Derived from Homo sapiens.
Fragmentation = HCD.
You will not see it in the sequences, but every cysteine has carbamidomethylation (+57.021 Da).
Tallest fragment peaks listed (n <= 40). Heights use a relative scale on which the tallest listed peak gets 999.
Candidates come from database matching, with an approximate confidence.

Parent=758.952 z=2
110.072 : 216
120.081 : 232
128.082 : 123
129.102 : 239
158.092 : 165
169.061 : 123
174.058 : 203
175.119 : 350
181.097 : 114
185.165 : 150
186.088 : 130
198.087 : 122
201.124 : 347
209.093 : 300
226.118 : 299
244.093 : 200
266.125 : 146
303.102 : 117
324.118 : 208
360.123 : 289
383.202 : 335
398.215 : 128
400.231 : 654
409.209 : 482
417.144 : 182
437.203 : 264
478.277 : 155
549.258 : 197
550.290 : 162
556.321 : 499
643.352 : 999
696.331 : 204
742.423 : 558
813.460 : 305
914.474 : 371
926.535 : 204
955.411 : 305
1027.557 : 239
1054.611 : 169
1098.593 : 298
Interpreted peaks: 175.12 is y1 +R, 400.23 is y3 +PQ, 556.32 is y5 +GV, 643.35 is y6 +S, 742.42 is y7 +V, 813.46 is y8 +A, 1054.61 is y10 +QL, 158.09 is y1-17, 383.20 is y3-17, 226.12 is int PQ, 266.13 is int HQ, 478.28 is int LVHQ, 110.07 is imm H
Peptide call: ILVHQLAVSGVPQR [0.99]
Mods: none
Bonds covered: 7 of 13
Neutral mass: 1515.889 Da